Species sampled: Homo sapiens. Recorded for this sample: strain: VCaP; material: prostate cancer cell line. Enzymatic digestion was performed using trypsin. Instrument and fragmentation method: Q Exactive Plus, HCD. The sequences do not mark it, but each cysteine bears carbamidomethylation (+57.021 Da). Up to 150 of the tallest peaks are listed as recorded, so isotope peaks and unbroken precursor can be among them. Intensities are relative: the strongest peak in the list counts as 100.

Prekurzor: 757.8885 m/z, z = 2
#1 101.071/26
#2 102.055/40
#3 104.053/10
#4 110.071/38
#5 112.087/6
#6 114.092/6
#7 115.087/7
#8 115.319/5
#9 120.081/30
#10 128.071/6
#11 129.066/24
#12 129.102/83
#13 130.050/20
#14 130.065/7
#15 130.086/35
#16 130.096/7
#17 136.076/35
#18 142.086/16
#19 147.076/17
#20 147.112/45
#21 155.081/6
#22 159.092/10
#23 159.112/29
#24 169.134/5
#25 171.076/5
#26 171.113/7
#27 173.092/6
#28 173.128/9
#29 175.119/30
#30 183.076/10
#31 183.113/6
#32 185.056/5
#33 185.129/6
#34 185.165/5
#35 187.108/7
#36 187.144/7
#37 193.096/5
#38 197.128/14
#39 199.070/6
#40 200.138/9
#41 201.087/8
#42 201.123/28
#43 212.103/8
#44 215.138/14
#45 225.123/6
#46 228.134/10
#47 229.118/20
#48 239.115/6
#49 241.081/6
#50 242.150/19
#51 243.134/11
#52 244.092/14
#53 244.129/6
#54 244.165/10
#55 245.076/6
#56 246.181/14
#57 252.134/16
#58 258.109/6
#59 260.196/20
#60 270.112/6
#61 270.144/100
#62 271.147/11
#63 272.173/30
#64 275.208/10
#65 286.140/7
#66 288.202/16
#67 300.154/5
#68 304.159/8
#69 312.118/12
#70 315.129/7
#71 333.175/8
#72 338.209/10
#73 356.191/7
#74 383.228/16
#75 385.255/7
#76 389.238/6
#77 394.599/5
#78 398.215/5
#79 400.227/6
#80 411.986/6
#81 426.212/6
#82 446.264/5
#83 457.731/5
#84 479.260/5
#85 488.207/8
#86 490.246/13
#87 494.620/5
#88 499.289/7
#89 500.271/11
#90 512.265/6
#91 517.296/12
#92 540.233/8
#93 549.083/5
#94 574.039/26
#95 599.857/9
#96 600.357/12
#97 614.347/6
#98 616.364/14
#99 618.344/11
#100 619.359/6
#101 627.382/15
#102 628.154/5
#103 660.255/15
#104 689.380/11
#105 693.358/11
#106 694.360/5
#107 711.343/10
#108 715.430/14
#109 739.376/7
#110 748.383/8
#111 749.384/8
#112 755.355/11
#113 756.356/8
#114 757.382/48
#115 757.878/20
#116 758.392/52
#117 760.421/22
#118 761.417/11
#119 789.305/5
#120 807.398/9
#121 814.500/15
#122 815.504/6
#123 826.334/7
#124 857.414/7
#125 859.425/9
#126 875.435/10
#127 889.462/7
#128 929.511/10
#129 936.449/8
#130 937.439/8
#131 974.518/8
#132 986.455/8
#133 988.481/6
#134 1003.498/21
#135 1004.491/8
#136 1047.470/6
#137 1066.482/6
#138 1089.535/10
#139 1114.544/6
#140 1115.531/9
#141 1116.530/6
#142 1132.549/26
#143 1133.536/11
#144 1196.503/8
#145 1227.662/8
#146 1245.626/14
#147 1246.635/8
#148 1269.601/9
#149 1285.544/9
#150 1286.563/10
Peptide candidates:
1. (fo)-LQIENEAAKDEVK	fairly high
Chemical formula: C64H107N17O25
Calculated mass: 1513.7624 Da
Source protein: Kinesin heavy chain isoform 5C (KIF5C, O60282)
Location: 473-485
Protein's organism: Homo sapiens
Order not shown by the fragments: D10-E11
Peak labels: 101.071 = imm Q | 102.055 = imm E | 114.092 = a(1) | 129.102 = y(1)-H2O | 130.086 = y(1)-NH3 | 142.086 = b(1) | 147.112 = y(1) | 242.150 = a(2) | 246.181 = y(2) | 252.134 = b(2)-H2O | 270.144 = b(2) | 271.147 = b(2) iso1 | 315.129 = NEA internal | 383.228 = b(3) | 490.246 = y(4) | 512.265 = b(4) | 618.344 = y(5) | 689.380 = y(6) | 755.355 = b(6) | 756.356 = b(6) iso1 | 760.421 = y(7) | 889.462 = y(8) | 1003.498 = y(9) | 1114.544 = y(10)-H2O | 1115.531 = y(10)-NH3 | 1116.530 = y(10)-NH3 iso1 | 1132.549 = y(10) | 1245.626 = y(11) | 1246.635 = y(11) iso1 | 1269.601 = b(11)